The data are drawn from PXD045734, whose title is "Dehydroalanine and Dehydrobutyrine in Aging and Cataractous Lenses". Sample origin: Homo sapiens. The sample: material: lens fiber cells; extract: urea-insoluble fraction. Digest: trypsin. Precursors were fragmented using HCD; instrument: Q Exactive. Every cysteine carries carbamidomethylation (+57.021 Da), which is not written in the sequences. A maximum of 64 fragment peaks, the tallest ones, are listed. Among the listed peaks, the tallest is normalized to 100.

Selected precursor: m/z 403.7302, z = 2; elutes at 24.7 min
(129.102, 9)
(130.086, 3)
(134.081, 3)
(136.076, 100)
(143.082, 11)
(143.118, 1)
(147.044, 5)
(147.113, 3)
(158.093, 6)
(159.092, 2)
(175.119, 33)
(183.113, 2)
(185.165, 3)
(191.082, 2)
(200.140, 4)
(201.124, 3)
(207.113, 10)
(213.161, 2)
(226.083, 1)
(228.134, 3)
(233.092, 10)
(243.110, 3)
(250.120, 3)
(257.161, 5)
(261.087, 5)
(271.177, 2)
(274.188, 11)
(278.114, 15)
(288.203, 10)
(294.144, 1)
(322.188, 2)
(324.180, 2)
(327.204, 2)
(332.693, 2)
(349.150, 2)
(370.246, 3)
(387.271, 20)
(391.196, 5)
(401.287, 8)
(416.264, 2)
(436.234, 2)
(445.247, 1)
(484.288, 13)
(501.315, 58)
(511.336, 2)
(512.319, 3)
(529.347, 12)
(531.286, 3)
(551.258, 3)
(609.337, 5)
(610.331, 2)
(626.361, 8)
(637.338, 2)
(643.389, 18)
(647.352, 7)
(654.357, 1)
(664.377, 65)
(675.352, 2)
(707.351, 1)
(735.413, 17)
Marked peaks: 175.119 y1 | 274.188 y2 | 387.271 y3 | 501.315 y4 | 664.377 y5 | 332.693 y5 2+ | 735.413 y6 | 143.082 b2 | 158.093 y1-NH3 | 257.161 y2-NH3 | 370.246 y3-NH3 | 484.288 y4-NH3 | 647.352 y5-NH3 | 324.180 y5-NH3 2+ | 185.165 int. LV-CO | 200.140 int. NL-CO | 213.161 int. LV | 228.134 int. NL | 250.120 int. YN-CO | 278.114 int. YN | 327.204 int. NLV | 349.150 int. AYN | 391.196 int. YNL | 136.076 Imm-Y
Best match: AAYNLVR [0.99]
Mods: none; Formula: C36H59N11O10; Measured neutral mass: 805.446 Da; Order not fixed by the main ion series: none